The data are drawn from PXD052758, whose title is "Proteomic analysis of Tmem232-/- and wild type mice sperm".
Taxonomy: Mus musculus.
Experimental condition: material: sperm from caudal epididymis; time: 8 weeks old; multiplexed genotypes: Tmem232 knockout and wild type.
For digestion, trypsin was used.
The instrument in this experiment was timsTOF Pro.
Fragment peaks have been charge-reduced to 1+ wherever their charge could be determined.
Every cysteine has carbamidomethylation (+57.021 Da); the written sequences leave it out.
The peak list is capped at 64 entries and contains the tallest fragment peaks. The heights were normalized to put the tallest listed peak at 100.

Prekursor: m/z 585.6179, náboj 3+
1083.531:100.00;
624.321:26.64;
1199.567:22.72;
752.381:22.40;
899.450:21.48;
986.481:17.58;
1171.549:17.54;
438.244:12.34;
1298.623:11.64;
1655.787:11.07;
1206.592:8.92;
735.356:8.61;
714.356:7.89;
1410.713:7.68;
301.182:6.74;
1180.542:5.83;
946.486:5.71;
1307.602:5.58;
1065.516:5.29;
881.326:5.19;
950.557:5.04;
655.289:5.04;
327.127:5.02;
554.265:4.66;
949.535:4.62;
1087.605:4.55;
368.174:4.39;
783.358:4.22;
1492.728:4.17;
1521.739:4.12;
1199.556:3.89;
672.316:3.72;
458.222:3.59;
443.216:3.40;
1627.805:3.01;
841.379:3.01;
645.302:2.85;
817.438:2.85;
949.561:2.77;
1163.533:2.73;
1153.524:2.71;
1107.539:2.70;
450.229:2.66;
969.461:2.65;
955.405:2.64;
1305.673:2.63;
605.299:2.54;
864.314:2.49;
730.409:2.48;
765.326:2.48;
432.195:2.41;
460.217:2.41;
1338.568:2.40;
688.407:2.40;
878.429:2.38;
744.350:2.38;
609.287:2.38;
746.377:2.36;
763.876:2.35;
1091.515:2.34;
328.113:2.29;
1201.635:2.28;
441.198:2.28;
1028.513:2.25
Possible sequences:
1. NTELVDPSFQWHGPK	99%
Modified residues: none
Chemical formula: C80H115N21O24
Calculated monoisotopic mass: 1753.8424 Da
Cleavages seen: 9 of 14
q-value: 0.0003
Protein: Zona pellucida-binding protein 1 (Zpbp, Q62522)
Protein positions: 92-106
Organism: Mus musculus
Peak labels: 301.18 y3, 327.13 b3-H2O, 328.11 b3-NH3, 438.24 y4, 441.20 b4-NH3, 450.23 y7^2, 458.22 b4, 460.22 int. PSFQ, 624.32 y5, 655.29 b6-NH3, 672.32 b6, 735.36 y6-NH3, 752.38 y6, 783.36 int. PSFQWH, 899.45 y7, 969.46 y8-NH3, 986.48 y8, 1065.52 y9-H2O, 1083.53 y9, 1180.54 y10-H2O, 1410.71 y12, 1521.74 y13-H2O